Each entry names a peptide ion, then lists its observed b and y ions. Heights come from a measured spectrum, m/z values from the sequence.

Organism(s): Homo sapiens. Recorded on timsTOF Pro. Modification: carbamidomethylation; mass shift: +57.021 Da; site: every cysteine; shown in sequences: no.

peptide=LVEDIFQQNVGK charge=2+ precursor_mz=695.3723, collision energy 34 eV
mz: 213.160; i: 32; label: b2+ | mz: 342.202; i: 57; label: b3+ | mz: 417.246; i: 34; label: y4+ | mz: 457.229; i: 100; label: b4+ | mz: 545.304; i: 39; label: y5+ | mz: 570.313; i: 40; label: b5+
mz: 673.363; i: 28; label: y6+ | mz: 717.382; i: 45; label: b6+ | mz: 820.431; i: 54; label: y7+ | mz: 845.440; i: 38; label: b7+ | mz: 933.515; i: 58; label: y8+ | mz: 973.499; i: 4; label: b8+
mz: 1048.542; i: 42; label: y9+ | mz: 1087.542; i: 34; label: b9+ | mz: 1177.585; i: 51; label: y10+ | mz: 1276.653; i: 23; label: y11+

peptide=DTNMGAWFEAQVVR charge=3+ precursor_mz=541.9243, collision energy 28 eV
mz: 217.082; i: 30; label: b2+ | mz: 331.125; i: 42; label: b3+ | mz: 373.256; i: 35; label: y3+ | mz: 501.314; i: 25; label: y4+ | mz: 519.187; i: 41; label: b5+ | mz: 572.352; i: 100; label: y5+
mz: 590.224; i: 25; label: b6+ | mz: 701.394; i: 22; label: y6+ | mz: 776.303; i: 18; label: b7+ | mz: 848.462; i: 85; label: y7+ | mz: 923.372; i: 16; label: b8+ | mz: 1034.542; i: 27; label: y8+
mz: 1162.600; i: 15; label: y10+

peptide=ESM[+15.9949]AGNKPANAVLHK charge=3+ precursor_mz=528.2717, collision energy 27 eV
mz: 364.117; i: 44; label: b3+ | mz: 397.256; i: 39; label: y3+ | mz: 425.251; i: 48; label: y8++ | mz: 489.298; i: 52; label: y9++ | mz: 496.324; i: 45; label: y4+ | mz: 544.245; i: 44; label: b11++
mz: 546.320; i: 43; label: y10++ | mz: 567.361; i: 46; label: y5+ | mz: 574.830; i: 59; label: y11++ | mz: 610.349; i: 100; label: y12++ | mz: 681.404; i: 45; label: y6+ | mz: 727.383; i: 58; label: y14++
mz: 752.441; i: 43; label: y7+ | mz: 849.494; i: 67; label: y8+

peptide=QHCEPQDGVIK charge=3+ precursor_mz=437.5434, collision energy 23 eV
mz: 260.197; i: 68; label: y2+ | mz: 266.125; i: 42; label: b2+ | mz: 359.265; i: 81; label: y3+ | mz: 378.716; i: 84; label: y7++ | mz: 416.287; i: 66; label: y4+ | mz: 426.155; i: 72; label: b3+
mz: 448.172; i: 100; label: b7++ | mz: 531.314; i: 65; label: y5+ | mz: 555.198; i: 69; label: b4+ | mz: 591.782; i: 53; label: y10++ | mz: 659.372; i: 30; label: y6+ | mz: 756.425; i: 63; label: y7+
mz: 780.309; i: 45; label: b6+ | mz: 952.358; i: 48; label: b8+

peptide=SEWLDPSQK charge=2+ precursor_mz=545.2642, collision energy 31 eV
mz: 362.203; i: 26; label: y3+ | mz: 403.161; i: 42; label: b3+ | mz: 459.256; i: 100; label: y4+ | mz: 574.283; i: 50; label: y5+ | mz: 687.367; i: 25; label: y6+ | mz: 873.446; i: 11; label: y7+

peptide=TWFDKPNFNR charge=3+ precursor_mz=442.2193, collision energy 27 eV
mz: 288.134; i: 51; label: b2+ | mz: 388.214; i: 42; label: y6++ | mz: 436.230; i: 48; label: y3+ | mz: 445.728; i: 36; label: y7++ | mz: 519.262; i: 100; label: y8++ | mz: 550.273; i: 31; label: y4+
mz: 647.326; i: 95; label: y5+ | mz: 775.421; i: 47; label: y6+ | mz: 890.448; i: 30; label: y7+ | mz: 1037.516; i: 34; label: y8+

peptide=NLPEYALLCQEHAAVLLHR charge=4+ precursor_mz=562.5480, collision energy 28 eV
mz: 228.134; i: 62; label: b2+ | mz: 312.178; i: 48; label: y2+ | mz: 325.187; i: 65; label: b3+ | mz: 425.262; i: 53; label: y3+ | mz: 458.777; i: 70; label: y8++ | mz: 538.346; i: 57; label: y4+
mz: 587.328; i: 19; label: y10++ | mz: 637.414; i: 32; label: y5+ | mz: 667.343; i: 100; label: y11++ | mz: 688.330; i: 86; label: b6+ | mz: 708.452; i: 42; label: y6+ | mz: 723.885; i: 56; label: y12++
mz: 779.489; i: 57; label: y7+ | mz: 780.427; i: 52; label: y13++ | mz: 815.946; i: 96; label: y14++ | mz: 897.478; i: 97; label: y15++ | mz: 916.548; i: 27; label: y8+ | mz: 961.999; i: 59; label: y16++
mz: 968.503; i: 37; label: b17++ | mz: 1045.590; i: 23; label: y9+ | mz: 1173.649; i: 59; label: y10+

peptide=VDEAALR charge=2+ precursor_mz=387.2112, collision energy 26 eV
mz: 288.203; i: 31; label: y2+ | mz: 344.145; i: 32; label: b3+ | mz: 486.219; i: 41; label: b5+ | mz: 559.320; i: 44; label: y5+ | mz: 674.347; i: 100; label: y6+

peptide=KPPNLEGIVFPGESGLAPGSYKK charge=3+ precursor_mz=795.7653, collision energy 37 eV
mz: 340.192; i: 84; label: y6++ | mz: 425.245; i: 63; label: b8++ | mz: 432.253; i: 47; label: y8++ | mz: 438.271; i: 37; label: y3+ | mz: 460.764; i: 51; label: y9++ | mz: 474.779; i: 60; label: b9++
mz: 504.280; i: 47; label: y10++ | mz: 525.303; i: 31; label: y4+ | mz: 550.335; i: 43; label: b5+ | mz: 582.325; i: 48; label: y5+ | mz: 596.840; i: 47; label: b11++ | mz: 645.838; i: 100; label: y13++
mz: 679.377; i: 72; label: y6+ | mz: 689.872; i: 24; label: b13++ | mz: 719.372; i: 43; label: y14++ | mz: 733.388; i: 11; label: b14++ | mz: 736.399; i: 40; label: b7+ | mz: 750.414; i: 20; label: y7+
mz: 761.899; i: 82; label: b15++ | mz: 818.441; i: 13; label: b16++ | mz: 849.483; i: 43; label: b8+ | mz: 863.499; i: 29; label: y8+ | mz: 920.520; i: 26; label: y9+ | mz: 948.551; i: 21; label: b9+
mz: 975.023; i: 12; label: y19++ | mz: 1007.552; i: 21; label: y10+ | mz: 1095.620; i: 43; label: b10+ | mz: 1193.616; i: 22; label: y12+ | mz: 1290.669; i: 24; label: y13+ | mz: 1437.737; i: 12; label: y14+
mz: 1465.769; i: 21; label: b14+

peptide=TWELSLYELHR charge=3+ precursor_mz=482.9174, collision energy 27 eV
mz: 288.134; i: 16; label: b2+ | mz: 312.178; i: 17; label: y2+ | mz: 417.177; i: 24; label: b3+ | mz: 425.262; i: 30; label: y3+ | mz: 459.246; i: 2; label: y7++ | mz: 554.305; i: 79; label: y4+
mz: 580.309; i: 43; label: y9++ | mz: 673.349; i: 14; label: y10++ | mz: 717.368; i: 100; label: y5+ | mz: 730.377; i: 13; label: b6+ | mz: 830.452; i: 45; label: y6+ | mz: 917.484; i: 30; label: y7+
mz: 1030.568; i: 18; label: y8+

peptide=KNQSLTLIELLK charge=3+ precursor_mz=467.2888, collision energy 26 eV
mz: 243.145; i: 31; label: b2+ | mz: 336.687; i: 39; label: b6++ | mz: 371.204; i: 30; label: b3+ | mz: 373.281; i: 34; label: y3+ | mz: 458.236; i: 100; label: b4+ | mz: 502.324; i: 35; label: y4+
mz: 571.320; i: 42; label: b5+ | mz: 615.408; i: 18; label: y5+ | mz: 672.367; i: 43; label: b6+ | mz: 728.492; i: 29; label: y6+ | mz: 785.452; i: 22; label: b7+ | mz: 829.539; i: 35; label: y7+
mz: 898.536; i: 20; label: b8+

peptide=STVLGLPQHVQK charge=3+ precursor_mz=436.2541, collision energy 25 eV
mz: 275.171; i: 26; label: y2+ | mz: 320.182; i: 32; label: y5++ | mz: 368.709; i: 100; label: y6++ | mz: 425.251; i: 16; label: y7++ | mz: 453.761; i: 14; label: y8++ | mz: 458.261; i: 17; label: b5+
mz: 510.303; i: 21; label: y9++ | mz: 511.299; i: 23; label: y4+ | mz: 639.357; i: 15; label: y5+ | mz: 736.410; i: 36; label: y6+ | mz: 849.494; i: 2; label: y7+ | mz: 906.516; i: 25; label: y8+

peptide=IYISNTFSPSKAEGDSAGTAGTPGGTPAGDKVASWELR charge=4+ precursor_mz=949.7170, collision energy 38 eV
mz: 277.155; i: 42; label: b2+ | mz: 288.203; i: 42; label: y2+ | mz: 390.239; i: 40; label: b3+ | mz: 417.246; i: 47; label: y3+ | mz: 477.271; i: 75; label: b4+ | mz: 591.314; i: 37; label: b5+
mz: 616.325; i: 95; label: y11++ | mz: 664.852; i: 60; label: y12++ | mz: 692.361; i: 15; label: b6+ | mz: 715.375; i: 18; label: y13++ | mz: 761.394; i: 50; label: y6+ | mz: 772.397; i: 44; label: y15++
mz: 805.888; i: 48; label: b15++ | mz: 820.923; i: 100; label: y16++ | mz: 849.404; i: 32; label: b16++ | mz: 860.462; i: 14; label: y7+ | mz: 884.923; i: 60; label: b17++ | mz: 899.958; i: 56; label: y18++
mz: 913.434; i: 92; label: b18++ | mz: 926.462; i: 19; label: b8+ | mz: 935.476; i: 62; label: y19++ | mz: 963.958; i: 36; label: b19++ | mz: 986.000; i: 76; label: y20++ | mz: 999.476; i: 45; label: b20++
mz: 1014.511; i: 72; label: y21++ | mz: 1027.987; i: 49; label: b21++ | mz: 1078.511; i: 61; label: b22++ | mz: 1093.545; i: 71; label: y23++ | mz: 1160.606; i: 38; label: y10+ | mz: 1404.652; i: 29; label: b30++
mz: 1495.743; i: 52; label: b14+

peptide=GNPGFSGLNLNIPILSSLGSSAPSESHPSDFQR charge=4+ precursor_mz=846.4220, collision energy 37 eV
mz: 450.246; i: 62; label: y3+ | mz: 473.214; i: 70; label: b5+ | mz: 730.352; i: 72; label: b8+ | mz: 766.342; i: 78; label: y14++ | mz: 794.853; i: 76; label: y15++ | mz: 894.911; i: 28; label: y17++
mz: 938.427; i: 56; label: y18++ | mz: 973.449; i: 53; label: y8+ | mz: 994.969; i: 100; label: y19++ | mz: 1051.511; i: 7; label: y20++ | mz: 1184.606; i: 46; label: b12+ | mz: 1286.576; i: 25; label: y11+